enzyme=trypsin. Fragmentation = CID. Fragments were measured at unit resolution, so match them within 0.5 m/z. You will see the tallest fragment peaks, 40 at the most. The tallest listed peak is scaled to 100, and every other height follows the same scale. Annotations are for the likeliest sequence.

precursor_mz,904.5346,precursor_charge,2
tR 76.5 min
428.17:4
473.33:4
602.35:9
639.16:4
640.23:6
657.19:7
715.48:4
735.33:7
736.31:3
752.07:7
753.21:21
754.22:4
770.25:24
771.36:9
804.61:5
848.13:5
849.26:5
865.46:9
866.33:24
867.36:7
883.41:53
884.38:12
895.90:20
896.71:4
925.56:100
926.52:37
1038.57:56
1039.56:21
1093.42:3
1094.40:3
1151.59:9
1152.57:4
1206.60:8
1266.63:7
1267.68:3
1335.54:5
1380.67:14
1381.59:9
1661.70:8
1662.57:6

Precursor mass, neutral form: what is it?
1807.055 Da; that is (m/z − 1.00728) times 2.

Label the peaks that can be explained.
[(473.33, "y4"), (602.35, "y5"), (715.48, "y6"), (925.56, "y8"), (1038.57, "y9"), (1151.59, "y10"), (1266.63, "y11"), (1380.67, "y12"), (804.61, "y14^2"), (848.13, "y15^2"), (428.17, "b4"), (657.19, "b6"), (770.25, "b7"), (883.41, "b8"), (1093.42, "b10"), (1206.60, "b11"), (1335.54, "b12"), (1661.70, "b15"), (639.16, "b6-18"), (640.23, "b6-17"), (753.21, "b7-17"), (865.46, "b8-18"), (866.33, "b8-17"), (754.22, "b7-17+i"), (771.36, "b7+i"), (867.36, "b8-17+i"), (884.38, "b8+i"), (926.52, "y8+i"), (1039.56, "y9+i"), (1152.57, "y10+i"), (1267.68, "y11+i"), (1381.59, "y12+i"), (1662.57, "b15+i")]

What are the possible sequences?
ISNINDILPLLEQVVK, firm

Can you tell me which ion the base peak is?
Identity of m/z 925.56: y8 - the last 8 residues (PLLEQVVK), charge 1+.

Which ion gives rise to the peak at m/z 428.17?
m/z 428.17 is due to b4, that is, the first 4 residues (ISNI), charge 1+.